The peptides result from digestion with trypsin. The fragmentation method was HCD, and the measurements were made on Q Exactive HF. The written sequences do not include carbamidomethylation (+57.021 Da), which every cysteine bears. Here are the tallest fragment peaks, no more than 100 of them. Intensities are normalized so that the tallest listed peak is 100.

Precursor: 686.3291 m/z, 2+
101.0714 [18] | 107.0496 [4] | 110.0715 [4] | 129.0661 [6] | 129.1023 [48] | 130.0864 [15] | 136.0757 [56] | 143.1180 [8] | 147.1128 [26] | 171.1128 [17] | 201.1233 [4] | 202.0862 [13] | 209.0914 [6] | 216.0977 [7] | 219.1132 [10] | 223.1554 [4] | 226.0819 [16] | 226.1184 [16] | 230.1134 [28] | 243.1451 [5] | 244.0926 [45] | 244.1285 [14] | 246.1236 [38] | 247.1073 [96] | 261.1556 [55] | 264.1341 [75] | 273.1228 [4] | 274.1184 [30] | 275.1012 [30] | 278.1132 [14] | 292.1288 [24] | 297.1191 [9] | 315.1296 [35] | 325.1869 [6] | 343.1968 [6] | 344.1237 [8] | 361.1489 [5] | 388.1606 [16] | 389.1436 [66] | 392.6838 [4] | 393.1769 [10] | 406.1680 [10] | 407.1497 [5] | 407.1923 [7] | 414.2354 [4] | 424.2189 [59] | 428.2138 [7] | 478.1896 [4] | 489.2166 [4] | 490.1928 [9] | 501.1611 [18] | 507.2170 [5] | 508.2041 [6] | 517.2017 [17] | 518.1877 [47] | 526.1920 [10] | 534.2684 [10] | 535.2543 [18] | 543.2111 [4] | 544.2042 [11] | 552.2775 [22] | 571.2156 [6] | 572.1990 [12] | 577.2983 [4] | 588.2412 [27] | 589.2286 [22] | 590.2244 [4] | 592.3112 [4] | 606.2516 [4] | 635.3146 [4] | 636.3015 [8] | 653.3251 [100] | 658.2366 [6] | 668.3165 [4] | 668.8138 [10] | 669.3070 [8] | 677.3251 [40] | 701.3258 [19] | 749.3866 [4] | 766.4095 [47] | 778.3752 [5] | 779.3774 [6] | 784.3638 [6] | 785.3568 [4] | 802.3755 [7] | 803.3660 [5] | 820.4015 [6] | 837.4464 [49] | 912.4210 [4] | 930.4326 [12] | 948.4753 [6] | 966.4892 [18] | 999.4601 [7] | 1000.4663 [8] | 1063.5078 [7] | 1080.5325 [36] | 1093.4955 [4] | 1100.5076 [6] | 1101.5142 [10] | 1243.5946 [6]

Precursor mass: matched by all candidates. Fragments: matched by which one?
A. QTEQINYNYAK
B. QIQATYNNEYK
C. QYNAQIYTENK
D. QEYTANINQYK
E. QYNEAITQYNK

Option E.

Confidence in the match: high
Fragment ions: y1 (147.1128) | y2 (261.1556) | y3 (424.2189) | y4 (552.2775) | y5 (653.3251) | y6 (766.4095) | y7 (837.4464) | y8 (966.4892) | y9 (1080.5325) | y10 (1243.5946) | b2 (292.1288) | b3 (406.1680) | b5 (606.2516) | y1-H2O (129.1023) | y1-NH3 (130.0864) | y2-H2O (243.1451) | y2-NH3 (244.1285) | y3-NH3 (407.1923) | y4-H2O (534.2684) | y4-NH3 (535.2543) | y5-H2O (635.3146) | y5-NH3 (636.3015) | y6-NH3 (749.3866) | y8-H2O (948.4753) | y9-NH3 (1063.5078) | b2-H2O (274.1184) | b2-NH3 (275.1012) | b3-H2O (388.1606) | b3-NH3 (389.1436) | b4-H2O (517.2017) | b4-NH3 (518.1877) | b5-H2O (588.2412) | b5-NH3 (589.2286) | b6-H2O (701.3258) | b7-H2O (802.3755) | b8-H2O (930.4326) | b9-H2O (1093.4955) | a1 (101.0714) | a2 (264.1341) | precursor-H2O^2+ (677.3251) | internal NE-CO (216.0977) | internal NE-H2O (226.0819) | internal TQ (230.1134) | internal NE (244.0926) | internal YN (278.1132) | internal NEA-H2O (297.1191) | internal NEA (315.1296) | internal ITQ-H2O (325.1869) | internal ITQ (343.1968) | internal TQY (393.1769) | internal AITQ (414.2354) | internal NEAI (428.2138) | internal YNEA (478.1896) | internal TQYN (507.2170) | imm(Y) (136.0757)